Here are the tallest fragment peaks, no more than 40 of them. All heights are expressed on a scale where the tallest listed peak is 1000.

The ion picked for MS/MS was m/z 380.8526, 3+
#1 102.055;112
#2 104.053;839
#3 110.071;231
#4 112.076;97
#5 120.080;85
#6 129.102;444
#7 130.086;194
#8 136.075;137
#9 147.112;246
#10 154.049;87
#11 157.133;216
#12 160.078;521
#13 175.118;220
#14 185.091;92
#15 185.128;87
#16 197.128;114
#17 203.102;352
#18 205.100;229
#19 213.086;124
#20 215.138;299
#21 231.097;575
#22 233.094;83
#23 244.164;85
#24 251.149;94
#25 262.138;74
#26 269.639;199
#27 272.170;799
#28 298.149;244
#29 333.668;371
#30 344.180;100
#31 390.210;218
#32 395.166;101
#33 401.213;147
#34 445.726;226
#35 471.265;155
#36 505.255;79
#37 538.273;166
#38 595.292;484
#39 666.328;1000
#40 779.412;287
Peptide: MTEIAGHEPR (prob. 99%)
Formula: C47H77N15O16S
Mass error: -3.0 ppm
Share of listed intensity explained: 73%
Backbone bonds with an ion: 9 of 9
Source protein: Spectrin alpha chain, non-erythrocytic 1-like (LOC116308157, A0A6P8J9G7)
Stretches of unproven order: none
Fragment assignments: {"y1": 175.118, "y2": 272.170, "y3": 401.213, "y4": 538.273, "y4^2": 269.639, "y5": 595.292, "y5^2": 298.149, "y6": 666.328, "y6^2": 333.668, "y7": 779.412, "y7^2": 390.210, "y9^2": 505.255, "b2": 233.094, "y8-18^2": 445.726, "a2": 205.100, "internal IA-28": 157.133, "internal IA": 185.128, "internal TE-28": 203.102, "internal TE-18": 213.086, "internal TE": 231.097, "internal TEI": 344.180, "internal AGHE": 395.166, "immonium E": 102.055, "immonium M": 104.053, "immonium H": 110.071}

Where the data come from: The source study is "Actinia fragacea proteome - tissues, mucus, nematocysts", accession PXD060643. The biological material was derived from Actinia fragacea. Experimental condition: extract: SDT buffer protein extract, trypsin digest. Proteins were proteolysed with trypsin. How were the spectra acquired? On Q Exactive HF, using HCD.